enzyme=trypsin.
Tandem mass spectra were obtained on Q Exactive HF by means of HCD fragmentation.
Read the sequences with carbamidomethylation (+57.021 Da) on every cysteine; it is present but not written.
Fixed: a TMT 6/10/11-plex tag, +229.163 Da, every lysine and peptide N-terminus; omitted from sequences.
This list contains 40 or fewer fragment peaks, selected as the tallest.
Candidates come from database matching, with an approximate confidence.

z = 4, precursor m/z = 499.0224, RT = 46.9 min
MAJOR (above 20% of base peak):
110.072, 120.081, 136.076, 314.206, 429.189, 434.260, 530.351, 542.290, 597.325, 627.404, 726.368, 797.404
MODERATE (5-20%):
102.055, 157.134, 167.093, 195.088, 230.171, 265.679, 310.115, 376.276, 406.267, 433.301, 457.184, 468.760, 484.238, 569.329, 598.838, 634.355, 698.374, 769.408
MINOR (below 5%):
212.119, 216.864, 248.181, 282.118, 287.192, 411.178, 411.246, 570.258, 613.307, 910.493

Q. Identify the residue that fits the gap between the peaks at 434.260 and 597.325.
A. Observed 163.065, residue mass 163.063, matched to tyrosine (Y).

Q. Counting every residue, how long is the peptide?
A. 14 amino acid residues.

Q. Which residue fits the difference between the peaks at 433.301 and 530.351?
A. The separation is 97.050, consistent with proline (P) at residue mass 97.053.

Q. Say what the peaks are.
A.
mz,ion
376.276,y1
433.301,y2
530.351,y3
265.679,y3²⁺
627.404,y4
314.206,y4²⁺
411.246,y6²⁺
468.760,y7²⁺
542.290,y8²⁺
598.838,y9²⁺
634.355,y10²⁺
287.192,b1
434.260,b2
597.325,b3
726.368,b4
797.404,b5
910.493,b6
406.267,a2
569.329,a3
698.374,a4
769.408,a5
167.093,internal-GH-CO
195.088,internal-GH
310.115,internal-DGH
457.184,internal-FDGH
102.055,immonium E
110.072,immonium H
120.081,immonium F
136.076,immonium Y
230.171,tag ion

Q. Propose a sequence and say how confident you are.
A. GFYEALFDGHPPGK (confidence 99%)